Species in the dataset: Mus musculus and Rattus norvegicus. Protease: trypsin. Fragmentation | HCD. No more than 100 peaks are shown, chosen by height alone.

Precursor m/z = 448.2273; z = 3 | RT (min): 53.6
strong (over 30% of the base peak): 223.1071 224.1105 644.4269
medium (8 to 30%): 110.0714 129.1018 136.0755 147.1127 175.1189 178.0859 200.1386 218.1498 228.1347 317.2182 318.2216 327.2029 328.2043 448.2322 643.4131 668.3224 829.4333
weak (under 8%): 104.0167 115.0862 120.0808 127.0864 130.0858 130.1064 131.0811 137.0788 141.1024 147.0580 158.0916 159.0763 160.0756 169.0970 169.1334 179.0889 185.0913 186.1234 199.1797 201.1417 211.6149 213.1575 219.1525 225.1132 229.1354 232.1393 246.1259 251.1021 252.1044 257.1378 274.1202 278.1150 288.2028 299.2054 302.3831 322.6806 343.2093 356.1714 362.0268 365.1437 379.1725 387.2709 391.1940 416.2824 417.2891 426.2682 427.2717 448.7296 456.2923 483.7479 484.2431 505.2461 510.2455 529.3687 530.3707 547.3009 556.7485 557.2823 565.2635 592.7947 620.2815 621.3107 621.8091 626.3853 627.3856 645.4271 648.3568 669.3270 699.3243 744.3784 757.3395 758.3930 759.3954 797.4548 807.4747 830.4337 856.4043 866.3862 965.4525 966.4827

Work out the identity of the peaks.
p(3+) = 448.23; imm H = 110.07; y7 = 829.43; y1 = 175.12; y8(2+) = 483.75; imm F = 120.08; b2 = 159.08; y6 = 758.39; y4 = 547.30; y5(2+) = 322.68; y8 = 966.48; y3 = 387.27; a2 = 131.08; y7 iso1 = 830.43; y1-NH3 = 158.09; y8(2+) iso1 = 484.24; y11(2+) = 621.31; y2 = 288.20; y9(2+) = 557.28; y11(2+) iso1 = 621.81; b7 = 699.32; y10(2+) = 592.79; y6 iso1 = 759.40

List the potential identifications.
1. TGAFHANPC(cam)VLR	99%